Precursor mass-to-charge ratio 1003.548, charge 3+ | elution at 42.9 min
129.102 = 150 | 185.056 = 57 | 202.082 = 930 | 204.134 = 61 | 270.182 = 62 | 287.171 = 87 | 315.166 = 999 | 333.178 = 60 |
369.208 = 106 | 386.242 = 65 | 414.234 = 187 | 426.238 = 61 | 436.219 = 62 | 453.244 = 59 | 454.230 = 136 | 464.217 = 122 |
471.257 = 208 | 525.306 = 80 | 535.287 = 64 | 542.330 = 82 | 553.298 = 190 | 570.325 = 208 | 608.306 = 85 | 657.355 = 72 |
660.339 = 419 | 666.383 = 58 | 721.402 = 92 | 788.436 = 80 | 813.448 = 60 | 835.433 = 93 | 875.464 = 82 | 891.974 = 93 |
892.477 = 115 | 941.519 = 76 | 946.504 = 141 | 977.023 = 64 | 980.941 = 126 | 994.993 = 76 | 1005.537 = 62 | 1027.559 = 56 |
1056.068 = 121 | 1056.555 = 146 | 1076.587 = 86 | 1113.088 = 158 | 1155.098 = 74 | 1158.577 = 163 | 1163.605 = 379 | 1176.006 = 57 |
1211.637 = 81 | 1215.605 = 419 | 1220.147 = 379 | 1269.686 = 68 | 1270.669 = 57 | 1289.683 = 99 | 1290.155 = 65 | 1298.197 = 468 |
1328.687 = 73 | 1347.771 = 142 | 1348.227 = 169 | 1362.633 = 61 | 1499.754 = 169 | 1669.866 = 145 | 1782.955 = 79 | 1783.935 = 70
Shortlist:
  SNLVGVITNGTAVLGLGNIGPDASKPVMEGK	90%
Molecular formula: C130H222N36O43S | Monoisotopic mass: 3007.6012 Da | Backbone bonds with an ion: 24 of 30 | Protein's organism: Akkermansia muciniphila
Ions assigned: {"b3": 315.166, "b2": 202.082, "y27++": 1298.197, "y12": 1215.605, "y6": 660.339, "y24++": 1163.605, "y25++": 1220.147, "b5": 471.257, "b6": 570.325, "b6-NH3": 553.298, "b4": 414.234, "y15": 1499.754, "y11": 1158.577, "y23++": 1113.088, "y1-H2O": 129.102, "y17": 1669.866, "y9": 946.504, "b5-NH3": 454.230, "y4": 464.217, "y22++": 1056.068, "y18++ isotope": 892.477, "y27-NH3++": 1289.683, "y17++": 835.433, "y18++": 891.974, "a3": 287.171, "y12++": 608.306, "a6": 542.330, "y8": 875.464, "y25-NH3++": 1211.637, "y7": 788.436, "y18": 1782.955, "y19++": 941.519, "y24-NH3++": 1155.098, "y13": 1328.687, "y26++": 1269.686, "a4": 386.242, "y20++": 977.023, "internal LVG": 270.182, "y2": 204.134, "y3": 333.178, "b5-H2O": 453.244, "b7-NH3": 666.383, "b2-NH3": 185.056, "y21++": 1027.559}

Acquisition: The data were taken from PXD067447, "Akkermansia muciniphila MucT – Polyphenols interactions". The sample is from Akkermansia muciniphila ATCC BAA-835. The study examines how the gut bacterium Akkermansia muciniphila MucT adapts at the proteome level to dietary proanthocyanidins, with attention to iron acquisition and xenosiderophore uptake. Cultures were grown in basal medium with cranberry PACs, grape skin PACs, urolithin A or a vehicle control, in triplicate, and harvested after 12 and 21 hours. Proteolysis was carried out with trypsin. Note that the data were acquired on Orbitrap Exploris 480 with HCD fragmentation.